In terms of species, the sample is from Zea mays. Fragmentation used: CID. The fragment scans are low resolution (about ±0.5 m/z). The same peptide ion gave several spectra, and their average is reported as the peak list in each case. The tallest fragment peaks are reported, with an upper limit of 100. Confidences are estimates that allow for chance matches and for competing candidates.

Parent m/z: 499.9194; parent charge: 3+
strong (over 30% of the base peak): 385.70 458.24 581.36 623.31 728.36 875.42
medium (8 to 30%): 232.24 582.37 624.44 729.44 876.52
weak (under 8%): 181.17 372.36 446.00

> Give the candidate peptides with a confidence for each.
[+229.1629]-GQAHFFGYEGR, probability 99%

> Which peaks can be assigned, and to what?
181.17 (y3(2+)), 232.24 (y2), 385.70 (b5(2+)), 458.24 (a3), 581.36 (y5), 582.37 (y5 iso1), 623.31 (b4), 624.44 (b4 iso1), 728.36 (y6), 729.44 (y6 iso1), 875.42 (y7), 876.52 (y7 iso1)